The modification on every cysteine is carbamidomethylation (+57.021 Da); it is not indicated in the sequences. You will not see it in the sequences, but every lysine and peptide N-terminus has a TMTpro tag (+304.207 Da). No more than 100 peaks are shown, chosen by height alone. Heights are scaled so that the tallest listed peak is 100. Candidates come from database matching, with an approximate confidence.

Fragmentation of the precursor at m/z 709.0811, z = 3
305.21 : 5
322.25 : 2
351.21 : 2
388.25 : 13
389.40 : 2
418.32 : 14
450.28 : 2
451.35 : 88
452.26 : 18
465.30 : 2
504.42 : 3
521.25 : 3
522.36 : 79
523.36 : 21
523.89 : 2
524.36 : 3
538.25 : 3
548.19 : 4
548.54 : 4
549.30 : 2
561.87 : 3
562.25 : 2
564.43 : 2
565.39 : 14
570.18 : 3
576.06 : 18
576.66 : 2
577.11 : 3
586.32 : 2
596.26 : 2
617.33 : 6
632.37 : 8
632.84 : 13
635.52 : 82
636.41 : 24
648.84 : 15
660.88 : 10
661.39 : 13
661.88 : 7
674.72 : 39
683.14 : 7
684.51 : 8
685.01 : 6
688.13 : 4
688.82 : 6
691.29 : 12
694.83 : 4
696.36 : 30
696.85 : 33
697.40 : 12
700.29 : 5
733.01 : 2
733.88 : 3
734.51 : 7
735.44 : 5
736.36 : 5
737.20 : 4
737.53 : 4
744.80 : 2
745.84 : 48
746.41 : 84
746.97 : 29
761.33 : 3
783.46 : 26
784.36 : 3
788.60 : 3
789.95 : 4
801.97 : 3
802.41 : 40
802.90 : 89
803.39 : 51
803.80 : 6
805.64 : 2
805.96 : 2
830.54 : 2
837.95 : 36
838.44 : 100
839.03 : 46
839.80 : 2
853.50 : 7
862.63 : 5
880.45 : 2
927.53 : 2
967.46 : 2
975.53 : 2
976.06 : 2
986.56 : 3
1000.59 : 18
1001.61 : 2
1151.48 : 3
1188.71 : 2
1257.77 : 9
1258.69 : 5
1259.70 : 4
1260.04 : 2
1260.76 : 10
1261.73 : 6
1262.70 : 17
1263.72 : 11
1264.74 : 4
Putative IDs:
  CSAITQNALGAVLAK, 0.99
Molecular formula: C80[13C]14H163N21[15N]4O27S
Calculated mass: 2124.2222 Da
Mass error: -0.3 ppm
Backbone bonds with an ion: 10 of 14
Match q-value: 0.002
Protein: Uncharacterized protein (KY5_4825c, A0A291QEH3)
Location: 152-166
Interpreted peaks: 451.35 (y1), 452.26 (y1 isotope), 465.30 (b1), 504.42 (y2-H2O), 522.36 (y2), 523.36 (y2 isotope), 523.89 (y8++), 576.06 (b8++), 632.37 (b9++), 635.52 (y3), 636.41 (y3 isotope), 660.88 (b10++), 696.85 (b11++), 734.51 (y4), 736.36 (b4), 745.84 (b12++), 802.90 (b13++), 805.64 (y5), 838.44 (b14++), 862.63 (y6), 975.53 (y7)

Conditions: The biological material was derived from Streptomyces formicae. The proteins were cleaved with trypsin. Fragmentation: CID; instrument: Orbitrap Eclipse. The fragment scans are low resolution (about ±0.5 m/z).